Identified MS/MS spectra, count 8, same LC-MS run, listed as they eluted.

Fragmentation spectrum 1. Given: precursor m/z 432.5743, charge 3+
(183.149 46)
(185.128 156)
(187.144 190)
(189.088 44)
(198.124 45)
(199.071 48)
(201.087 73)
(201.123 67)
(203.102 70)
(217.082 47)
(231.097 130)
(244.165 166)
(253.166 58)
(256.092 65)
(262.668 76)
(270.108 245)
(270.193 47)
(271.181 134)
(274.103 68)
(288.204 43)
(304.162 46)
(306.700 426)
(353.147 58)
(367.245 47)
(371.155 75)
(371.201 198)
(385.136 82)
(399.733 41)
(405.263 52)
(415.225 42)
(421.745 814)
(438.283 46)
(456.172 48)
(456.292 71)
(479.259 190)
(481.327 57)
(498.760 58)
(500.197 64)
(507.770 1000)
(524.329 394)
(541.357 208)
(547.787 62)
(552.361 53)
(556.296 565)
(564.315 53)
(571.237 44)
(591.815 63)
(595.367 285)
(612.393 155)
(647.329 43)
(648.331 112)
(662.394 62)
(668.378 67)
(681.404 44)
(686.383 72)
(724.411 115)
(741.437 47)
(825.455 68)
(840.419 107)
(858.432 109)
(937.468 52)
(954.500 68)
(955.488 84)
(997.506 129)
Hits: {"IAPGDTEAPLRR": "99%"}
Calculated monoisotopic mass: 1294.6993 Da
What each peak is: 541.357 = y4; 271.181 = y4 2+; 612.393 = y5 +A; 306.700 = y5 2+; 741.437 = y6 +E; 421.745 = y7 2+ +T; 479.259 = y8 2+ +D; 507.770 = y9 2+ +G; 556.296 = y10 2+ +P; 371.201 = y10 3+; 591.815 = y11 2+ +A; 185.128 = b2 +IA; 524.329 = y4-NH3; 262.668 = y4-NH3 2+; 595.367 = y5-NH3; 724.411 = y6-NH3; 825.455 = y7-NH3; 997.506 = y9-NH3; 498.760 = y9-H2O 2+; 547.787 = y10-NH3 2+; 189.088 = internal-DT-CO; 199.071 = internal-DT-H2O; 201.087 = internal-EA; 203.102 = internal-TE-CO; 217.082 = internal-DT; 231.097 = internal-TE; 256.092 = internal-GDT-H2O; 270.108 = internal-PGD; 270.193 = internal-LR; 274.103 = internal-GDT; 367.245 = internal-PLR; 371.155 = internal-PGDT; 438.283 = internal-APLR; 500.197 = internal-PGDTE; 571.237 = internal-PGDTEA

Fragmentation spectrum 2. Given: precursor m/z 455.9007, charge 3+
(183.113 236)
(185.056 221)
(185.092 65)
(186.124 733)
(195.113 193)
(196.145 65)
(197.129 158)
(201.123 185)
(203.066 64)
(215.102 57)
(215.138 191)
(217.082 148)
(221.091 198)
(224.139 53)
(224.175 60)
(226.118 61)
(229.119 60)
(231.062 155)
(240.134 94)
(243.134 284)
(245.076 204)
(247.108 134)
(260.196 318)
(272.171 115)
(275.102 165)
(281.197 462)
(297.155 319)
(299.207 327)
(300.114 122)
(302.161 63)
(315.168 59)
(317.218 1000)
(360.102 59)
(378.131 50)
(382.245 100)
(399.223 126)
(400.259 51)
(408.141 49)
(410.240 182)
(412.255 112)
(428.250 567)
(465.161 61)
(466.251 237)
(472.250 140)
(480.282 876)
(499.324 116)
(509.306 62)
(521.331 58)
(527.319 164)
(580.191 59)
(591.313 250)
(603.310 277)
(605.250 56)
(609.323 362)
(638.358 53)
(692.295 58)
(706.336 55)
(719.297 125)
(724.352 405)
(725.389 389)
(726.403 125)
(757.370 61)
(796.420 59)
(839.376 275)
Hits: {"GKIEVDDEYGLK": "99%"}
Calculated monoisotopic mass: 1364.6824 Da
What each peak is: 260.196 = y2 +LK; 317.218 = y3 +G; 480.282 = y4 +Y; 609.323 = y5 +E; 724.352 = y6 +D; 839.376 = y7 +D; 186.124 = b2 +GK; 299.207 = b3 +I; 428.250 = b4 +E; 527.319 = b5 +V; 757.370 = b7 +DD; 591.313 = y5-H2O; 706.336 = y6-H2O; 281.197 = b3-H2O; 410.240 = b4-H2O; 509.306 = b5-H2O; 499.324 = a5; 201.123 = internal-EV-CO; 203.066 = internal-DD-CO; 215.102 = internal-VD; 215.138 = internal-IE-CO; 217.082 = internal-DE-CO; 221.091 = internal-YG; 229.119 = internal-EV; 231.062 = internal-DD; 243.134 = internal-IE; 245.076 = internal-DE; 360.102 = internal-DDE; 408.141 = internal-DEY; 465.161 = internal-DEYG

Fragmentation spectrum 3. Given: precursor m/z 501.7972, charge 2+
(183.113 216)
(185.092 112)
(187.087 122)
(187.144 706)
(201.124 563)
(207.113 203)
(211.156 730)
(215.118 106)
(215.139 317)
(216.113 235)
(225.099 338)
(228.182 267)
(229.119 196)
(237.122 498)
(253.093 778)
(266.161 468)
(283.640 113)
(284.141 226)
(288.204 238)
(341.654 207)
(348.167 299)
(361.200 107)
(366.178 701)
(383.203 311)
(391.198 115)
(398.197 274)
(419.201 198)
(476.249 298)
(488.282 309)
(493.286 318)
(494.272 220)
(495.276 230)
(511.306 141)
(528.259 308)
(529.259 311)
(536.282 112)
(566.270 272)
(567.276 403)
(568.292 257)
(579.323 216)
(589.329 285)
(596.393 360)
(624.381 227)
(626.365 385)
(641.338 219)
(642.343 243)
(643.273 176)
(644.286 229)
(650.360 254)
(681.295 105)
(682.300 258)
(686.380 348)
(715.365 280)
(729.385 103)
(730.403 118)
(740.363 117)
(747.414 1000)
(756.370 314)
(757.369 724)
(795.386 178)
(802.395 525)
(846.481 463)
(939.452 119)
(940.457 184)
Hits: {"RVPASLFGR": "99%"}
Calculated monoisotopic mass: 1001.5770 Da
What each peak is: 579.323 = y5; 650.360 = y6 +A; 747.414 = y7 +P; 846.481 = y8 +V; 624.381 = b6; 361.200 = y3-H2O; 494.272 = b5-NH3; 228.182 = a2; 493.286 = p-NH3 2+

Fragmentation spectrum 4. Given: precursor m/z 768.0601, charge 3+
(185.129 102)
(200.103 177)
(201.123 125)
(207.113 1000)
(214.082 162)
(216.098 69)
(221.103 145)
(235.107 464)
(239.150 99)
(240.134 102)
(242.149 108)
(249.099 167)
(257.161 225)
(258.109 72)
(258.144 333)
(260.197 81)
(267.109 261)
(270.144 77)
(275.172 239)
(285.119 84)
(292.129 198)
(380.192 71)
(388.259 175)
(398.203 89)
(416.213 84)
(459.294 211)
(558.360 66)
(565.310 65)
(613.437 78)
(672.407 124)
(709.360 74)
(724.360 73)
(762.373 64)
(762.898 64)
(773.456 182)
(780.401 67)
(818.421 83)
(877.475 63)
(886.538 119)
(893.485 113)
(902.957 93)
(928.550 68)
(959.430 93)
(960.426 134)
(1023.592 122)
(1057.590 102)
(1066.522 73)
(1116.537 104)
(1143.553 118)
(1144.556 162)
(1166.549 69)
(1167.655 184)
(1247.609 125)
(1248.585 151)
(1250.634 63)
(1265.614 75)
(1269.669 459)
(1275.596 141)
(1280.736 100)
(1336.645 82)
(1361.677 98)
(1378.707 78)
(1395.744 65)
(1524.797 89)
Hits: {"YAGSSLAQEDLGSHLTNVALQK": "99%"}
Calculated monoisotopic mass: 2301.1601 Da
What each peak is: 275.172 = y2 +QK; 388.259 = y3 +L; 459.294 = y4 +A; 558.360 = y5 +V; 672.407 = y6 +N; 773.456 = y7 +T; 886.538 = y8 +L; 1023.592 = y9 +H; 1167.655 = y11 +GS; 1280.736 = y12 +L; 1395.744 = y13 +D; 1524.797 = y14 +E; 762.898 = y14 2+; 235.107 = b2 +YA; 292.129 = b3 +G; 257.161 = y2-H2O; 258.144 = y2-NH3; 1378.707 = y13-NH3; 818.421 = y15-NH3 2+; 207.113 = a2; 762.373 = p-NH3 3+; 185.129 = internal-LA; 200.103 = internal-AQ; 201.123 = internal-SL; 216.098 = internal-TN; 242.149 = internal-LQ; 258.109 = internal-QE

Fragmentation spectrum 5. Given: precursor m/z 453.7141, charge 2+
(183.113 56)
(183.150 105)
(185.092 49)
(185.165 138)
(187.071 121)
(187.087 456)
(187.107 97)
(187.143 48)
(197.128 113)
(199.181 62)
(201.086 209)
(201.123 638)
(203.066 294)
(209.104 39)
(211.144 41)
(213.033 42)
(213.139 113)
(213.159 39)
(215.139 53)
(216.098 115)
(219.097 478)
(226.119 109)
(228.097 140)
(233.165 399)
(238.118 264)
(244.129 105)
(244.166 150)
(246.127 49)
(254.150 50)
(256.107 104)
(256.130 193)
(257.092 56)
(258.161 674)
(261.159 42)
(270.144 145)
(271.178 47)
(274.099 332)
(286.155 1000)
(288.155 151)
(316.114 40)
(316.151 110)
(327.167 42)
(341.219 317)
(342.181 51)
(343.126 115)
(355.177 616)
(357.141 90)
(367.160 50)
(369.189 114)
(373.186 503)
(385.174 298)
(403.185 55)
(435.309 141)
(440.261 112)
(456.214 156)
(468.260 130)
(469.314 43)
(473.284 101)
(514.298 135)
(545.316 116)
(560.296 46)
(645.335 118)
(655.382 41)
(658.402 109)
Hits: {"VWSISDAE": "85%", "another sequence or form": "15%"}
Calculated monoisotopic mass: 905.4131 Da
What each peak is: 219.097 = y2 +AE; 286.155 = b2 +VW; 373.186 = b3 +S; 201.086 = y2-H2O; 316.114 = y3-H2O; 355.177 = b3-H2O; 468.260 = b4-H2O; 258.161 = a2; 270.144 = internal-SIS-H2O; 288.155 = internal-SIS; 316.151 = internal-ISD; 403.185 = internal-SISD

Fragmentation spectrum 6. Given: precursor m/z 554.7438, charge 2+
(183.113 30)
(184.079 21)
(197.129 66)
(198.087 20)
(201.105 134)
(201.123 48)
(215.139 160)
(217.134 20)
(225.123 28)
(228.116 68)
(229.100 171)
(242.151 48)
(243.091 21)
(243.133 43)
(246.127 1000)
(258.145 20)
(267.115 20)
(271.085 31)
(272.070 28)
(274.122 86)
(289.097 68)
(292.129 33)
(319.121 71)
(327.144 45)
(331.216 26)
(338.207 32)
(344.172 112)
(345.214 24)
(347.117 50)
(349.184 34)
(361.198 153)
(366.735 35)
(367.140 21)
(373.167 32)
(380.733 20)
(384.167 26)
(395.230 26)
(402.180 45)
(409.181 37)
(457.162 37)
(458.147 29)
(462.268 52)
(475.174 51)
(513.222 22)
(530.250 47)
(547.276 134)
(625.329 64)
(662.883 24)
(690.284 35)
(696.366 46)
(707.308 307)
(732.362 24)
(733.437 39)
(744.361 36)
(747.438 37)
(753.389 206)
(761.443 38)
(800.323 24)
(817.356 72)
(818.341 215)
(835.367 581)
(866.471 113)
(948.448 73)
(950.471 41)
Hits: {"C[+57.0215]IQC[+57.0215]WWR": "99%"}
Calculated monoisotopic mass: 1107.4742 Da
What each peak is: 361.198 = y2 +WR; 547.276 = y3 +W; 707.308 = y4 +C[+57.0215]; 835.367 = y5 +Q; 948.448 = y6 +I; 274.122 = b2 +C[+57.0215]I; 402.180 = b3 +Q; 344.172 = y2-NH3; 530.250 = y3-NH3; 690.284 = y4-NH3; 818.341 = y5-NH3; 384.167 = b3-H2O; 246.127 = a2; 242.151 = internal-IQ; 289.097 = internal-QC[+57.0215]; 319.121 = internal-C[+57.0215]W-CO; 347.117 = internal-C[+57.0215]W; 373.167 = internal-WW; 475.174 = internal-QC[+57.0215]W

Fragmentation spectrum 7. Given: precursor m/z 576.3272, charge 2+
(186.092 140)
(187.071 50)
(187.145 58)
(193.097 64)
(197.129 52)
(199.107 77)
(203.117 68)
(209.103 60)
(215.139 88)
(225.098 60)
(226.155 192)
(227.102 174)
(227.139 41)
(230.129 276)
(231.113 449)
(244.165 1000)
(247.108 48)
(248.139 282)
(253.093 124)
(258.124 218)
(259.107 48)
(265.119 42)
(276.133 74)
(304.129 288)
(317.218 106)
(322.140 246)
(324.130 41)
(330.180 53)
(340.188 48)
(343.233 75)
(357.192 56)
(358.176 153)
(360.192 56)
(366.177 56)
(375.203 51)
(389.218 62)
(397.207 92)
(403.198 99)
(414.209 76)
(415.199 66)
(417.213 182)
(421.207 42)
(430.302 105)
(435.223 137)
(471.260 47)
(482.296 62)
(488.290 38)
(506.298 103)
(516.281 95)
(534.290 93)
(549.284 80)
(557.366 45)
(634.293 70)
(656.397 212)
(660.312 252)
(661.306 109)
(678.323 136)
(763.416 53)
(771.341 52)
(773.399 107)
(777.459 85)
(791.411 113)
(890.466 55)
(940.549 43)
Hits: {"QFVGYTLVPK": "99%"}
Calculated monoisotopic mass: 1150.6386 Da
What each peak is: 244.165 = y2 +PK; 343.233 = y3 +V; 557.366 = y5 +TL; 276.133 = b2 +QF; 375.203 = b3 +V; 226.155 = y2-H2O; 227.139 = y2-NH3; 258.124 = b2-H2O; 259.107 = b2-NH3; 357.192 = b3-H2O; 358.176 = b3-NH3; 414.209 = b4-H2O; 415.199 = b4-NH3; 678.323 = b6-H2O; 791.411 = b7-H2O; 248.139 = a2; 304.129 = internal-GYT-H2O; 322.140 = internal-GYT; 421.207 = internal-VGYT; 435.223 = internal-GYTL

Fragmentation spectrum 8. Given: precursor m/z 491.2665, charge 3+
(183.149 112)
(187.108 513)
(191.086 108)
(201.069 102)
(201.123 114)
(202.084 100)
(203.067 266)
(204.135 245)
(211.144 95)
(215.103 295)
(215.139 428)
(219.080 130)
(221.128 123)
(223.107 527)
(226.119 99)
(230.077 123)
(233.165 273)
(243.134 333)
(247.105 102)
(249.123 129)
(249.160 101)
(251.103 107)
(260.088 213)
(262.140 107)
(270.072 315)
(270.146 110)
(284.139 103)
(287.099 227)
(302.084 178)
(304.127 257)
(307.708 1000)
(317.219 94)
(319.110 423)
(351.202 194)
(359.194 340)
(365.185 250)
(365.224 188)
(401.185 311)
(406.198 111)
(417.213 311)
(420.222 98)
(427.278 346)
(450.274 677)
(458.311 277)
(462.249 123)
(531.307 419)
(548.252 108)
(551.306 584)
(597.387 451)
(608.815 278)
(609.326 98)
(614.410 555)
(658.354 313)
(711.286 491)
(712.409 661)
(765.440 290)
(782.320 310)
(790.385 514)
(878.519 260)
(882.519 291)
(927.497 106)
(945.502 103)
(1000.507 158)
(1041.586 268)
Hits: {"GVVDSDGLDGLLRR": "90%"}
Calculated monoisotopic mass: 1470.7791 Da
What each peak is: 614.410 = y5; 307.708 = y5 2+; 365.224 = y6 2+ +D; 450.274 = y8 2+ +GL; 551.306 = y10 2+ +SD; 608.815 = y11 2+ +D; 658.354 = y12 2+ +V; 427.278 = y3-NH3; 597.387 = y5-NH3; 712.409 = y6-NH3; 882.519 = y8-NH3; 260.088 = internal-SDG

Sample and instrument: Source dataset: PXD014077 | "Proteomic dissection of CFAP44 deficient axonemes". The biological source of the sample is Leishmania mexicana MHOM/GT/2001/U1103. Experimental condition: strain: MHOM/GT/2001/U1103 Cas9 T7; material: flagellar skeletons (axonemes) of promastigotes; genotype: parental (Cas9 T7); extract: detergent- and salt-insoluble flagellar skeleton fraction. The sample was digested using trypsin. Instrument: Q Exactive (fragmentation by HCD).